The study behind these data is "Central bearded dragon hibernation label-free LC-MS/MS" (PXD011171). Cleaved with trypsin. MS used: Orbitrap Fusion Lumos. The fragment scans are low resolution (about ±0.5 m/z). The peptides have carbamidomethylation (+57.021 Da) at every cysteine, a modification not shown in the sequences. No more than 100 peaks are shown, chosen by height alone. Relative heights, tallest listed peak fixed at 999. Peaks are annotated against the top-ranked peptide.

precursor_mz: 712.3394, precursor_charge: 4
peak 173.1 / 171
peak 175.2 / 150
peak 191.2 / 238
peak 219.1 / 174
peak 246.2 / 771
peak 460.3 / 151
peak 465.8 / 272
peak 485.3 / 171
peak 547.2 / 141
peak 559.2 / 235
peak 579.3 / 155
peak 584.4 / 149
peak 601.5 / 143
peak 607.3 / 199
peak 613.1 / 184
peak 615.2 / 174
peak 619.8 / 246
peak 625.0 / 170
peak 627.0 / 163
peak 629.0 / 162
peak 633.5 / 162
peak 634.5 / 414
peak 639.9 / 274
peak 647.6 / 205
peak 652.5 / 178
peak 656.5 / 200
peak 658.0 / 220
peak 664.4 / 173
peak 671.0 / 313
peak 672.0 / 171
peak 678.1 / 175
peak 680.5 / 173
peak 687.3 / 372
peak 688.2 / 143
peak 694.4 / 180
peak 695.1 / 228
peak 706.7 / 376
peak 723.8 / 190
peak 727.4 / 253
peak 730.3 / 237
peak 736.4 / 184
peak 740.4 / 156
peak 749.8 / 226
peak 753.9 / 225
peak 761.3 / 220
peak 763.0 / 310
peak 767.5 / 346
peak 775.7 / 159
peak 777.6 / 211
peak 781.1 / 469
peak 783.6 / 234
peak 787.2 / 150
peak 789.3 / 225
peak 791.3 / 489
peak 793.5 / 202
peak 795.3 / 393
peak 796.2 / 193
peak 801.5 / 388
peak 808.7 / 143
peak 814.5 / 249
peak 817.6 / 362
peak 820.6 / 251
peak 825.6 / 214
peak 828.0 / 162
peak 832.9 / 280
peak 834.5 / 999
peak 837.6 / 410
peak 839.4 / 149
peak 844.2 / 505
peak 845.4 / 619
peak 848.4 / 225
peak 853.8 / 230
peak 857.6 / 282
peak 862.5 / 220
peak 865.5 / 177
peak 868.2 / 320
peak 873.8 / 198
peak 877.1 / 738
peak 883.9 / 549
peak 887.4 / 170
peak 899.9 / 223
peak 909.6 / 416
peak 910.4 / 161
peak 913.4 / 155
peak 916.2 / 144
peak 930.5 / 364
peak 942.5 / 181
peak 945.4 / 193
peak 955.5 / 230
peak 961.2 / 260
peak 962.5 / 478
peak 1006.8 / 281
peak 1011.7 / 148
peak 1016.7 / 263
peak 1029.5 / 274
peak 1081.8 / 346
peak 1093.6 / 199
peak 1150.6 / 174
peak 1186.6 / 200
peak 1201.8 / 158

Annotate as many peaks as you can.
y1 175.2, a2 191.2, b2 219.1, y2 246.2, y4 460.3, b8++ 465.8, b5 547.2, y5 559.2, b10++ 579.3, y6 687.3, y6 13C 688.2, y12++ 723.8, y19+++ 767.5, y13++ 781.1, y7 834.5, y14++ 845.4, y22+++ 877.1, y15++ 909.6, b8-NH3 913.4, b8 930.5, y8 962.5, y17++ 1016.7, b9 1029.5, y19++ 1150.6, y10 1186.6

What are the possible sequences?
SMVKTHMDVKENMESHQFQVVDAR
Match confidence: secure
Runners-up: none

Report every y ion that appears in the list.
y1, y2, y4, y5, y6, y7, y8, y10, y12, y13, y14, y15, y17, y19 and y22.

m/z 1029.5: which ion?
The identity of the m/z 1029.5 peak is b9: the first 9 residues (SMVKTHMDV), charge 1+.

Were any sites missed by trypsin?
The peptide has 2, after K4 and K10.